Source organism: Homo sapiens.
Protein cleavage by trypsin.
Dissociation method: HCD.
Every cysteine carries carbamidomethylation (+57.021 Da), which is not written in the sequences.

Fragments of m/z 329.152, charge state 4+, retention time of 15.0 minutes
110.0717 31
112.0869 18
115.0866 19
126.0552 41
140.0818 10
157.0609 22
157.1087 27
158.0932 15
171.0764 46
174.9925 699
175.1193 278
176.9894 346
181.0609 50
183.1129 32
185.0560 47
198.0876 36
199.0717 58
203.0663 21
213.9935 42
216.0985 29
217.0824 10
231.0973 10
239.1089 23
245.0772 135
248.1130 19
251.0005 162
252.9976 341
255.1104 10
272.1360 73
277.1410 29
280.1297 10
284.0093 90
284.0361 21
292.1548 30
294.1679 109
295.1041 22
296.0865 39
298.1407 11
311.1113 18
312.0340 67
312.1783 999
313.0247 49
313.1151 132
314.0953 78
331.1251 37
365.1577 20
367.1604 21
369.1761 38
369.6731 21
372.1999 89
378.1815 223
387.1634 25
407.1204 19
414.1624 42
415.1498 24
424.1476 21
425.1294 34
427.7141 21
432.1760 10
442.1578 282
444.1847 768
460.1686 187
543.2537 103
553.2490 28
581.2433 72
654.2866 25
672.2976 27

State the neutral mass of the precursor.
Applying (m/z − 1.00728) × 4 yields 1312.579 Da.

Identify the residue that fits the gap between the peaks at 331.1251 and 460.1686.
The observed gap, 129.0435, agrees with the residue mass of glutamate (E), 129.0426.

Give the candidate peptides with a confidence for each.
QSDEVGDRDHR, 0.99

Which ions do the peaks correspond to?
175.1193 → y1
312.1783 → y2
292.1548 → y4^2+
378.1815 → y6^2+
427.7141 → y7^2+
216.0985 → b2
331.1251 → b3
460.1686 → b4
157.1087 → y1-H2O
158.0932 → y1-NH3
294.1679 → y2-H2O
369.1761 → y6-H2O^2+
198.0876 → b2-H2O
199.0717 → b2-NH3
313.1151 → b3-H2O
314.0953 → b3-NH3
442.1578 → b4-H2O
432.1760 → a4
387.1634 → int. DRD
444.1847 → int. GDRD
110.0717 → Imm-H
112.0869 → Imm-R-NH3

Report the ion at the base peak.
m/z 312.1783 represents y2, namely the last 2 residues (HR), charge 1+.

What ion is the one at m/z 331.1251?
The ion b3 gives the peak at m/z 331.1251; it corresponds to the first 3 residues (QSD), charge 1+.

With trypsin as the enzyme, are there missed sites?
1, located after R8.

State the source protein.
Alpha-taxilin (TXLNA, P40222), residues 147 to 157.